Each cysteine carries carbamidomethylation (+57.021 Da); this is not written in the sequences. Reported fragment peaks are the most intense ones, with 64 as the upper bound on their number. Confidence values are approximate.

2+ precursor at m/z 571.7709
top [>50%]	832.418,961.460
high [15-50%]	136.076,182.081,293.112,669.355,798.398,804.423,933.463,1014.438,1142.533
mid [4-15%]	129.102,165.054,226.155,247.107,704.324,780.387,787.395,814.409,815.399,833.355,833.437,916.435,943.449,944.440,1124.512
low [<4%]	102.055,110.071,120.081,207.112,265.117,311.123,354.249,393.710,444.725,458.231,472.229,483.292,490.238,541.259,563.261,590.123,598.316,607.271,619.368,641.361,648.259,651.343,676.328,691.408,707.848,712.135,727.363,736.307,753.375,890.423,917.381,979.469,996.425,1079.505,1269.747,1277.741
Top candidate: KPKEDAYEY
Confidence: firm
Modifications: none
Mass error: -1.7 ppm
From protein: U3 small nucleolar ribonucleoprotein protein MPP10 (MPHOSPH10, O00566)
Position in protein: 446-454
Neutral mass: 1141.527 Da
Residues whose order the peaks leave open: none
Assignments: 102.055 [Imm-E], 136.076 [Imm-Y], 182.081 [y1], 226.155 [b2], 293.112 [y2-H2O], 311.123 [y2], 354.249 [b3], 472.229 [b8-H2O^2+], 483.292 [b4], 541.259 [int PKEDA], 563.261 [parent-NH3^2+], 598.316 [b5], 641.361 [a6], 651.343 [b6-H2O], 669.355 [b6], 704.324 [int PKEDAY], 804.423 [a7], 814.409 [b7-H2O], 815.399 [b7-NH3], 832.418 [b7], 917.381 [y7], 933.463 [a8], 943.449 [b8-H2O], 944.440 [b8-NH3], 961.460 [b8], 996.425 [y8-H2O], 1014.438 [y8], 1142.533 [parent]

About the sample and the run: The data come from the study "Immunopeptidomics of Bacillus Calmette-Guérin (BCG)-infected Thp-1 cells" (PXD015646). Digestion protocol: none (no protease). The experiment used Orbitrap Fusion Lumos as its mass spectrometer.